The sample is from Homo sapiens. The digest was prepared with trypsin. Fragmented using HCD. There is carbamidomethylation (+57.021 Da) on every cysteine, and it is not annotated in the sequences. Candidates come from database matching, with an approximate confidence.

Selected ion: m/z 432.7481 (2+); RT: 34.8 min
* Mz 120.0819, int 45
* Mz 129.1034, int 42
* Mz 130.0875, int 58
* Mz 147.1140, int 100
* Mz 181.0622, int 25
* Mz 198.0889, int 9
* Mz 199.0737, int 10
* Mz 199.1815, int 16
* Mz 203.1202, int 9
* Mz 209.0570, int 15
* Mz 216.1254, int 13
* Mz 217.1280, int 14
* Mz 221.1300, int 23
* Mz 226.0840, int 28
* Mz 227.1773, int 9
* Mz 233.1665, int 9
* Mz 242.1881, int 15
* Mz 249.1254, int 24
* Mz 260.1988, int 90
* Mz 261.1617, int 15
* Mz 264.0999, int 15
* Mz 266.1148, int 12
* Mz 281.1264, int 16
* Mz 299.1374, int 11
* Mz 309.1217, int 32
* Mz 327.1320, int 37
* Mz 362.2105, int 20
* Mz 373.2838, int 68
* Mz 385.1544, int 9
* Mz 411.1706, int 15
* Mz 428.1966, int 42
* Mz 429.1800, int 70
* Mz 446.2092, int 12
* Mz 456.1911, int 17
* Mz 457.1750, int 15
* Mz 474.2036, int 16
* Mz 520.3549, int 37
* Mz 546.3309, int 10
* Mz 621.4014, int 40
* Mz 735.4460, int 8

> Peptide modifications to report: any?
No, there is none to report.

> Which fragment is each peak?
imm(F) 120.0819; y1-18 129.1034; y1-17 130.0875; y1 147.1140; internal LL-28 199.1815; internal TF-28 221.1300; b2-18 226.0840; internal LL 227.1773; internal FL-28 233.1665; y2-18 242.1881; internal TF 249.1254; y2 260.1988; internal FL 261.1617; b3-18 327.1320; internal TFL 362.2105; y3 373.2838; b4-18 474.2036; y4 520.3549; y5 621.4014; y6 735.4460

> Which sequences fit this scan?
ENTFLLK
Assignment confidence: very high, 99%

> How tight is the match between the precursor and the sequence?
The calculated m/z equals 432.7449; accordingly, the error equals +7.4 ppm.

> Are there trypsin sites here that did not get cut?
Zero.